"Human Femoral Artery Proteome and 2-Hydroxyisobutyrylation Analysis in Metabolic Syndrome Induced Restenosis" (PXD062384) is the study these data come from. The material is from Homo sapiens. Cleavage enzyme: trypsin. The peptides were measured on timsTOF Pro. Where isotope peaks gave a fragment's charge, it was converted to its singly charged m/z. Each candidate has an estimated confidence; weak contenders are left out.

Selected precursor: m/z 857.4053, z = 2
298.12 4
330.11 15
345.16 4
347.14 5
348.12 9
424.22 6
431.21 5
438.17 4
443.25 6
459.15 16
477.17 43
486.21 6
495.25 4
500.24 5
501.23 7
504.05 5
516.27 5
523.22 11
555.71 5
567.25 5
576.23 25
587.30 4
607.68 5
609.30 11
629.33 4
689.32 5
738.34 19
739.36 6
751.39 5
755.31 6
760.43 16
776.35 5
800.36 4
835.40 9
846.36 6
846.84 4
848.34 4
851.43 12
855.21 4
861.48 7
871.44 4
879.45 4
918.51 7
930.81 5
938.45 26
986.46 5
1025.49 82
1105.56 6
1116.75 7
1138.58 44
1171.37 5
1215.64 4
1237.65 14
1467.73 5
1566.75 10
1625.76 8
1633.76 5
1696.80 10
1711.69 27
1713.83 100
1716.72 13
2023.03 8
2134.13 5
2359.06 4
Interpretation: DMTEVISSLENANYK 99%
Modified residues: none
Calculated mass: 1712.7927 Da
Precursor mass error: +1.9 ppm
Bond coverage: 10 of 14
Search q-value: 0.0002
Organism: Homo sapiens
Peak labels: 424.22: y3, 609.30: y5, 738.34: y6, 851.43: y7, 938.45: y8, 1025.49: y9, 1138.58: y10, 1237.65: y11, 1467.73: y13, 348.12: b3, 477.17: b4, 576.23: b5, 689.32: b6, 776.35: b7, 330.11: b3-18, 459.15: b4-18, 443.25: int(TEVI)